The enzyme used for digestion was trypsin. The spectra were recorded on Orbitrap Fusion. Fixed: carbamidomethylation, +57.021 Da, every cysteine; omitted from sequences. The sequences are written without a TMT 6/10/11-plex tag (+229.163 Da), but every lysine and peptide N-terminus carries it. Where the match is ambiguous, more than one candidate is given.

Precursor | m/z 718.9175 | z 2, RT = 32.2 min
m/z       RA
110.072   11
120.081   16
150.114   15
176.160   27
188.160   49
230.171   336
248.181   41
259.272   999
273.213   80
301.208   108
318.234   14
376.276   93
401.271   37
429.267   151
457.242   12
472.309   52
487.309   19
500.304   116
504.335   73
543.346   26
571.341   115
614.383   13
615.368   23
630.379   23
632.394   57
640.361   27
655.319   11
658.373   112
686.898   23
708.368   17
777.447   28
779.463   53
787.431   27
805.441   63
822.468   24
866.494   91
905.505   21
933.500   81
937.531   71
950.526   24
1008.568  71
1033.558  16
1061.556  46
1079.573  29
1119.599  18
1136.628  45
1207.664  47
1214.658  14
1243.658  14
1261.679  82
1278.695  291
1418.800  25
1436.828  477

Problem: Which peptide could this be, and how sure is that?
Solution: AQAASFQQK (prob. 99%)

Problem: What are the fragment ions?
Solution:
376.276	y1+ +K
504.335	y2+ +Q
632.394	y3+ +Q
779.463	y4+ +F
866.494	y5+ +S
937.531	y6+ +A
1008.568	y7+ +A
1136.628	y8+ +Q
301.208	b1+ +A
429.267	b2+ +Q
500.304	b3+ +A
571.341	b4+ +A
658.373	b5+ +S
805.441	b6+ +F
933.500	b7+ +Q
1061.556	b8+ +Q
487.309	y2-NH3+
614.383	y3-H2O+
615.368	y3-NH3+
1119.599	y8-NH3+
640.361	b5-H2O+
787.431	b6-H2O+
273.213	a1+
401.271	a2+
472.309	a3+
543.346	a4+
630.379	a5+
777.447	a6+
905.505	a7+
1033.558	a8+
1436.828	parent+
120.081	imm. F
230.171	tag ion

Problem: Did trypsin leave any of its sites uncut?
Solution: No missed cleavages.